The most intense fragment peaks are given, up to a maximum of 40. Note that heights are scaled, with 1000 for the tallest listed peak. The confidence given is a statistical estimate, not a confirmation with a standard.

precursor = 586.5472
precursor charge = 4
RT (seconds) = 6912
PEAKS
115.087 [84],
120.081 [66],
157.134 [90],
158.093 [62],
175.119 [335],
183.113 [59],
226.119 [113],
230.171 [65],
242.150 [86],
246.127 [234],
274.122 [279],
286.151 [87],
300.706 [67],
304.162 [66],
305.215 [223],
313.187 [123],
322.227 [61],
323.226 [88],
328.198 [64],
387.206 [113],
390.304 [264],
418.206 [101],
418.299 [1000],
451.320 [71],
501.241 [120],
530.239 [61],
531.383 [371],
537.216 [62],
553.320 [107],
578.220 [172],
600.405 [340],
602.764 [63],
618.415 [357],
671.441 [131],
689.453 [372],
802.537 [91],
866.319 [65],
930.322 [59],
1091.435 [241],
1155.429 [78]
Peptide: [TMTpro]-LLSALC[Carbamidomethyl]ILPQPEDM[Oxidation]NER and an aluminium ion in place of three protons (+23.958 Da), position not fixed by the fragments - 90%
From protein: Protein diaphanous homolog 1 (DIAPH1, O60610); Location: 262-278; Taxon: Homo sapiens; Measured neutral mass: 2342.160 Da
Explained peaks: b1 at 418.299, b4 at 689.453, b2 at 531.383, b3 at 618.415, b3-H2O at 600.405, y1 at 175.119, y4-H2O^2 at 274.122, a1 at 390.304, y9-CH4SO at 1091.435, cleaved tag at 305.215, y9^2 at 578.220, b4-H2O at 671.441, y4-CH4SO at 501.241, LC[Carbamidomethyl]I internal at 387.206, PQ internal at 226.119, y3 at 418.206, b5 at 802.537, y2-H2O at 286.151, y9 at 1155.429, y2 at 304.162, y7-CH4SO at 866.319, y1-NH3 at 158.093, y7 at 930.322

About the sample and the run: Sample details: organism: Homo sapiens; influenza A virus; strain: A549; material: cells; fraction: F14. Proteolysis: trypsin. Spectra were acquired by HCD fragmentation.